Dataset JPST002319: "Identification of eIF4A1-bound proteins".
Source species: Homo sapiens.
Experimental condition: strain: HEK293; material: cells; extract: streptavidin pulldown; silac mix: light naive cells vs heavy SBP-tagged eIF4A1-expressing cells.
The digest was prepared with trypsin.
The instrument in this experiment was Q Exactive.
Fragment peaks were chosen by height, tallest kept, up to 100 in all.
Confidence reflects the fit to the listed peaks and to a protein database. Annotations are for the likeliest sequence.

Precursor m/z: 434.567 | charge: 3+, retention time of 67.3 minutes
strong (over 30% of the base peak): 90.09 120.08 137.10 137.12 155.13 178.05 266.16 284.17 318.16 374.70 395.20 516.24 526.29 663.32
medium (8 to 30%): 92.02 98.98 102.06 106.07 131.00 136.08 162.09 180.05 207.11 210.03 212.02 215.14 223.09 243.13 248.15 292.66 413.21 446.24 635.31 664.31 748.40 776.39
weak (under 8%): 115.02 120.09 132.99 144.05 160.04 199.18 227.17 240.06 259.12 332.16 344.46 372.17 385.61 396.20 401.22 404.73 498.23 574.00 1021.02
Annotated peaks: 155.13 y1, 284.17 y2, 413.21 y3, 207.11 y3 2+, 526.29 y4, 401.22 b3, 516.24 b4, 663.32 b5, 332.16 b5 2+, 776.39 b6, 137.12 y1-H2O, 266.16 y2-H2O, 395.20 y3-H2O, 498.23 b4-H2O, 635.31 a5, 748.40 a6, 102.06 immonium E, 120.08 immonium F
Match: SFR(+10)DFLLEEK(+8)
How sure: 0.99
Formula: C47[13C]12H90N8[15N]6O18
Intensity explained: 45%
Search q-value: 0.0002
Source protein: Inhibitor of Bruton tyrosine kinase (IBTK, Q9P2D0)
Location: 1203-1212
Organism: Homo sapiens
Neutral mass: 1300.679 Da
Order not fixed by the main ion series: S1-R3